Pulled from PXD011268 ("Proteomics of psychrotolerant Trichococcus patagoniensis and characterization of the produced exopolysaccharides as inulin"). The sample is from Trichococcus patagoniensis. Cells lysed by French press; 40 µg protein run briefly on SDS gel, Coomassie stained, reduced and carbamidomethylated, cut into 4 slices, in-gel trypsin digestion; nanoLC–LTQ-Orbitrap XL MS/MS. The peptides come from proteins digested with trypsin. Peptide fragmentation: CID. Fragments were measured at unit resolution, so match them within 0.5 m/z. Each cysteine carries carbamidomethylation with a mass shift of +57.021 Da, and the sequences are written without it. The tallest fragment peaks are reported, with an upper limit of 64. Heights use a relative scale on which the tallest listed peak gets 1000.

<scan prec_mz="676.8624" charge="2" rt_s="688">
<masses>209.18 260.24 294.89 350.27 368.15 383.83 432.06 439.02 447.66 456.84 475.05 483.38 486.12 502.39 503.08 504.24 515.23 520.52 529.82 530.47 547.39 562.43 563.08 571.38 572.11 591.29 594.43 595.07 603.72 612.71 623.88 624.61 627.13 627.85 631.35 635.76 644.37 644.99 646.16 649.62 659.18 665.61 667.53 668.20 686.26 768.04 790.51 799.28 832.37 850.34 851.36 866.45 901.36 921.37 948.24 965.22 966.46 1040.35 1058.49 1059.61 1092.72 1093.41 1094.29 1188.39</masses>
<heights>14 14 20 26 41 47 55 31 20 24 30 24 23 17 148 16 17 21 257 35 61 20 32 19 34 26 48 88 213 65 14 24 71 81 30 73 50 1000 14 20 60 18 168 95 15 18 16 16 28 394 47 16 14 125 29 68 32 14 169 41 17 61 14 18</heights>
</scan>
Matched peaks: y7 = 850.34, y8 = 921.37, y9 = 1058.49, y9^2+ = 529.82, b3 = 432.06, b4 = 503.08, b8 = 965.22, b9 = 1093.41, y6-H2O^2+ = 368.15, y7-H2O = 832.37, b4-NH3 = 486.12, a4 = 475.05, a5 = 572.11, b10^2+ or y10^2+ = 603.72, precursor-H2O^2+ = 667.53, b4 M+1 = 504.24, y7 M+1 = 851.36, y9 M+1 = 1059.61, b9 M+1 = 1094.29
Candidate peptides:
* FM[+15.9949]HAPEHVKIK [99%]
Modifications: oxidation on M2; Molecular formula: C62H97N17O15S; Calculated mass: 1351.7071 Da; Precursor error: +2.3 ppm; Share of listed intensity explained: 44%; Bonds covered: 5 of 10; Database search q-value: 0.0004; Source protein: DEAD-box ATP-dependent RNA helicase CshA (cshA, A0A2T5IF61); Order not fixed by the main ion series: F1-M2, P5-V8, I10-K11